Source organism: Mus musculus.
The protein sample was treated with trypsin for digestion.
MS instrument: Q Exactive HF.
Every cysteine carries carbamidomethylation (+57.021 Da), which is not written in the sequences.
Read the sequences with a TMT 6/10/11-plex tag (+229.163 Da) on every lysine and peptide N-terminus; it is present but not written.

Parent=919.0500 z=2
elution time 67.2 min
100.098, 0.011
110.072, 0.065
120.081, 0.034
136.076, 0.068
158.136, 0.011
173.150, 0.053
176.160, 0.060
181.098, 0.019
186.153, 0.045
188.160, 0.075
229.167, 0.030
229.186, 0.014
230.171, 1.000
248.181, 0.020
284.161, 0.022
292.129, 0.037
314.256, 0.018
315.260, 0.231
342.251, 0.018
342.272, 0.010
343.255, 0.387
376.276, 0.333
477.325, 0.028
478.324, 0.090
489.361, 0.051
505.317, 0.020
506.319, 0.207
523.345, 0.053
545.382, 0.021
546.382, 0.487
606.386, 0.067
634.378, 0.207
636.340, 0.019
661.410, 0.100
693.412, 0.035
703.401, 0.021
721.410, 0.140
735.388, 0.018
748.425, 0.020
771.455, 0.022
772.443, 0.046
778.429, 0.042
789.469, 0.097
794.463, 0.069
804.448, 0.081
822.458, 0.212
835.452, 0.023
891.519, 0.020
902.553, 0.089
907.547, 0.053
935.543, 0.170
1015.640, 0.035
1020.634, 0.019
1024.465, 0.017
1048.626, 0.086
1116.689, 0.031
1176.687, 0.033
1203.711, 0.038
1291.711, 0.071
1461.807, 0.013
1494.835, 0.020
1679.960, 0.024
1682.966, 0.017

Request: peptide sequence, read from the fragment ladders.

Charge 2+ and m/z 919.0500 put the neutral mass of the precursor at 1836.085 Da.

y ladder from the C-terminus, baseline water + proton = 19.018:
y1 376.276: +357.258 = K(+229.16)
y2 489.361: +113.085 = L/I
y3 546.382: +57.021 = G
y4 661.410: +115.028 = D
y5 789.469: +128.059 = Q
y6 902.553: +113.084 = L/I
y7 1015.640: +113.087 = L/I
y8 1116.689: +101.049 = T
y9 1203.711: +87.022 = S
y11 1494.835: +291.124 = possibly Q + Y
Delta mass, final y ion to intact peptide (MH+): 342.26 = L/I with the terminal +229.16

b series, N-terminal residue first, counted from a proton (1.007):
b1 343.255: +342.248 = L/I with the terminal +229.16
b2 506.319: +163.064 = Y
b3 634.378: +128.059 = Q
b4 721.410: +87.032 = S
b5 822.458: +101.048 = T
b6 935.543: +113.085 = L/I
b7 1048.626: +113.083 = L/I
b8 1176.687: +128.061 = Q
b9 1291.711: +115.024 = D
b11 1461.807: +170.096 = possibly A + V, or G + L/I
(MH+ - H2O) less the final b ion: 357.28 = K(+229.16)

Sequence matched: LYQSTLLQDGLK (theoretical mass 1836.076 Da). Telling L from I takes more than these masses.

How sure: very strong
Identified fragments: {"136.076": "Y immonium", "230.171": "whole tag", "292.129": "internal-YQ", "315.260": "a1", "343.255": "b1", "376.276": "y1", "478.324": "a2", "489.361": "y2", "506.319": "b2", "546.382": "y3", "606.386": "a3", "634.378": "b3", "661.410": "y4", "693.412": "a4", "703.401": "b4-H2O", "721.410": "b4", "771.455": "y5-H2O", "772.443": "y5-NH3", "789.469": "y5", "794.463": "a5", "804.448": "b5-H2O", "822.458": "b5", "902.553": "y6", "907.547": "a6", "935.543": "b6", "1015.640": "y7", "1020.634": "a7", "1048.626": "b7", "1116.689": "y8", "1176.687": "b8", "1203.711": "y9", "1291.711": "b9", "1461.807": "b11", "1494.835": "y11"}